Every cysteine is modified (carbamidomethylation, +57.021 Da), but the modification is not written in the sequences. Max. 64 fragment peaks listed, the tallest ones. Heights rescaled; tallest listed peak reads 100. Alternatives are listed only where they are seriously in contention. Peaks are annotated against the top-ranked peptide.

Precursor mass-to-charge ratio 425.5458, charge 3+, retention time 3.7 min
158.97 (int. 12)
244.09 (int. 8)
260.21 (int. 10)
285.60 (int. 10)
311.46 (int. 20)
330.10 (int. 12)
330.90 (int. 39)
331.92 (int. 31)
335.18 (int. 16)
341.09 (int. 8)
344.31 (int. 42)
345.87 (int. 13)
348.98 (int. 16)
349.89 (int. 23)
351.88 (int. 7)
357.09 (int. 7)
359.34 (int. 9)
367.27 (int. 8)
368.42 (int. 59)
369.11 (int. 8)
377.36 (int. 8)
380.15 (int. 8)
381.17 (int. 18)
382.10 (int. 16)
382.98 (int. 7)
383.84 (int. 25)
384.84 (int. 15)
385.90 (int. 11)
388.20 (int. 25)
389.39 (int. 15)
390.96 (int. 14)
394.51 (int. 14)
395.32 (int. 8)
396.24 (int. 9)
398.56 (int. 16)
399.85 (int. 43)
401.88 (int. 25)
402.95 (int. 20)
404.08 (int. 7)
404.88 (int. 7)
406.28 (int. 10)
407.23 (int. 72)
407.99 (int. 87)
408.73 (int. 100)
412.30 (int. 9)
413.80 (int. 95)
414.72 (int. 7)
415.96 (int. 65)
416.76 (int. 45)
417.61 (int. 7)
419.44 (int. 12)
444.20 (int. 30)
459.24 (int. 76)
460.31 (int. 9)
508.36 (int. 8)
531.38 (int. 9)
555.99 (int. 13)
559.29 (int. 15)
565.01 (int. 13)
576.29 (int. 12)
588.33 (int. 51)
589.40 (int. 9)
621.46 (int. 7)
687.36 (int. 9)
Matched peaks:
| m/z | ion |
|---|---|
| 244.09 | b2 |
| 260.21 | y2 |
| 344.31 | b6++ |
| 388.20 | y3 |
| 399.85 | b7-H2O++ |
| 408.73 | b7++ |
| 415.96 | y7++ |
| 444.20 | b4 or b8++ |
| 459.24 | y4 |
| 460.31 | y4 iso1 |
| 508.36 | b9++ |
| 559.29 | b5 |
| 565.01 | b10++ or y10-H2O++ |
| 588.33 | y5 |
| 589.40 | y5 iso1 |
| 687.36 | b6 |
Rank 1: KDAEDQEAQLK [99%]
PTMs: none
Elemental formula: C52H87N15O22
Monoisotopic mass: 1273.6150 Da
Precursor mass error: +0.4 ppm
Share of listed intensity explained: 36%
Bonds covered: 7 of 10
Measured neutral mass: 1273.616 Da

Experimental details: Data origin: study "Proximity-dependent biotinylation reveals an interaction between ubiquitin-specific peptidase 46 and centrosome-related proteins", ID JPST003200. The sample was prepared from Mus musculus. Streptavidin pull-down of biotinylated proteins, SDS-PAGE cut into 15 slices per lane, in-gel trypsin digestion; nanoLC C18 with LTQ-Orbitrap Velos Pro, top-12 data-dependent ion-trap CID, Mascot search. Sample details: strain: Neuro2a; material: cells; treatment: biotin; extract: streptavidin pull-down, SDS-PAGE gel slice, in-gel trypsin digest; method: nanoLC C18, LTQ-Orbitrap Velos Pro, data-dependent CID. Proteolysis: trypsin. MS2 resolution: low (0.5 m/z tolerance).